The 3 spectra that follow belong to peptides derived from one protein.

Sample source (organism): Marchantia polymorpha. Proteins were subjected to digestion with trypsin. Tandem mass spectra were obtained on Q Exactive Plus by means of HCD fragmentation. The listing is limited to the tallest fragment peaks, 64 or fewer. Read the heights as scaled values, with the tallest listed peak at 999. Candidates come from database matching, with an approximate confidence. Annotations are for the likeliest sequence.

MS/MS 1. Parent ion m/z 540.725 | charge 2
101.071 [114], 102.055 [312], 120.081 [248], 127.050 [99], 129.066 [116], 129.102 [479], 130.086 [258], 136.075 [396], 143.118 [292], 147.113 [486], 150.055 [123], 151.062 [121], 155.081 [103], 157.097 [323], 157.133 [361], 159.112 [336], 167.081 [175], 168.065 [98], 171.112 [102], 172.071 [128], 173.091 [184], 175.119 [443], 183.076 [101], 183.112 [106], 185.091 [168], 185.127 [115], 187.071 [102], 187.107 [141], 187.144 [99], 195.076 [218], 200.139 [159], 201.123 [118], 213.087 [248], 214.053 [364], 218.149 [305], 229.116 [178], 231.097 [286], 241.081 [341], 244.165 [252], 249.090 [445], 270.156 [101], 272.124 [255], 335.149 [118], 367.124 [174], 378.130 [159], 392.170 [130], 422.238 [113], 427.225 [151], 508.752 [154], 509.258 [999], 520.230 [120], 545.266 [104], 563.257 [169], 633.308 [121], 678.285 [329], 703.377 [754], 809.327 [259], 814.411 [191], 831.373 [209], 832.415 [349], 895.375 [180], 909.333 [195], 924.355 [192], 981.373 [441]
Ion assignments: 175.119 y1 +R, 335.149 y2 +C[+57.0215], 563.257 y4 +VE, 678.285 y5 +D, 809.327 y6 +M, 924.355 y7 +D, 981.373 y8 +G, 157.097 b2 +VG, 272.124 b3 +D, 129.102 a2, 102.055 imm(E)
Best hit: VGDMDVEC[+57.0215]R - 0.99

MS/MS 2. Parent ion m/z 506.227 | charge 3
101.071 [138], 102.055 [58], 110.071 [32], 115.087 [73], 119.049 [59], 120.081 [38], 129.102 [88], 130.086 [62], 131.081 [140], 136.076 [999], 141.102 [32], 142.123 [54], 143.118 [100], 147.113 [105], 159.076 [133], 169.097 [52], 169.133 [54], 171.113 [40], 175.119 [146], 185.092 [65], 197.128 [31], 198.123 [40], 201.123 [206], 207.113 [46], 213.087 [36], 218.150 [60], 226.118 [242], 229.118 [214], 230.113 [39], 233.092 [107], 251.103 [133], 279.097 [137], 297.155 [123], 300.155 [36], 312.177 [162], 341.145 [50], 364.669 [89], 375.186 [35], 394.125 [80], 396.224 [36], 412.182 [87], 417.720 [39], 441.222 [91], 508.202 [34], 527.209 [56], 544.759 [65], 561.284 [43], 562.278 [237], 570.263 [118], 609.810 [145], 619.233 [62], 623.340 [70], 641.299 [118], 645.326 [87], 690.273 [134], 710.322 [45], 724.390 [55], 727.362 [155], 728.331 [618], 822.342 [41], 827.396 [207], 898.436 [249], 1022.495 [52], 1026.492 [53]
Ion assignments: 175.119 y1 +R, 312.177 y2 +H, 441.222 y3 +E, 570.263 y4 +E, 641.299 y5 +A, 728.331 y6 +S, 364.669 y6^2, 827.396 y7 +V, 898.436 y8 +A, 1026.492 y9 +Q, 562.278 y10^2 +P, 375.186 y10^3, 279.097 b2 +YD, 394.125 b3 +D, 619.233 b5 +PQ, 690.273 b6 +A, 710.322 y6-H2O, 251.103 a2, 131.081 int SA-CO, 143.118 int AV-CO, 159.076 int SA, 171.113 int AV, 185.092 int DP-CO, 198.123 int PQ-CO, 213.087 int DP, 226.118 int PQ, 297.155 int PQA, 341.145 int DPQ, 396.224 int PQAV, 412.182 int DPQA, 101.071 imm(Q), 102.055 imm(E), 110.071 imm(H), 136.076 imm(Y)
Best hit: YDDPQAVSAEEHR - 0.99

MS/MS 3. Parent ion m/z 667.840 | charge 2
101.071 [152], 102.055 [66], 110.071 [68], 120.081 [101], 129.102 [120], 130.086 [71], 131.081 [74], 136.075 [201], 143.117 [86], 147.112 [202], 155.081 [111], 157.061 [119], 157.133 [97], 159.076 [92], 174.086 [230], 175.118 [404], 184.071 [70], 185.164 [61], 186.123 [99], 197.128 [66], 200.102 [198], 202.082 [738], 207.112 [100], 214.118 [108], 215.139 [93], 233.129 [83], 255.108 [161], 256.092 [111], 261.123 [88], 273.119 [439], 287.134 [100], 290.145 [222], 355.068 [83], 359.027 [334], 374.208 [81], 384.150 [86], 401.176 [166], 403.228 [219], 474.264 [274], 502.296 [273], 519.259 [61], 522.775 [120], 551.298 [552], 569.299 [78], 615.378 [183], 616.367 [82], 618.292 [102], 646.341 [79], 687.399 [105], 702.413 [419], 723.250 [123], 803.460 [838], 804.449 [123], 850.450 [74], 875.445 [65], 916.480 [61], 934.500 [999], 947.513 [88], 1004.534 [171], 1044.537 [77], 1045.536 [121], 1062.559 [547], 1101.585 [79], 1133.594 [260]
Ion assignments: 175.118 y1 +R, 290.145 y2 +D, 403.228 y3 +I, 502.296 y4 +V, 615.378 y5 +I, 702.413 y6 +S, 803.460 y7 +T, 934.500 y8 +M, 1062.559 y9 +Q, 1133.594 y10 +A, 202.082 b2 +NS, 273.119 b3 +A, 401.176 b4 +Q, 1045.536 b10, 522.775 y9-H2O^2, 184.071 b2-H2O, 255.108 b3-H2O, 256.092 b3-NH3, 384.150 b4-NH3, 174.086 a2, 131.081 int SA-CO, 159.076 int SA, 200.102 int AQ, 287.134 int SAQ, 101.071 imm(Q)
Best hit: NSAQMTSIVIDR - 0.99

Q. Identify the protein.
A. Nuclear cap-binding protein subunit 1 (AXG93_620s1100, A0A176VS48).

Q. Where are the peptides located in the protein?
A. VGDMDVECR (403-411), YDDPQAVSAEEHR (491-503), NSAQMTSIVIDR (592-603).

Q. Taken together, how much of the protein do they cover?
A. That is 34 of 876 residues, so 4%.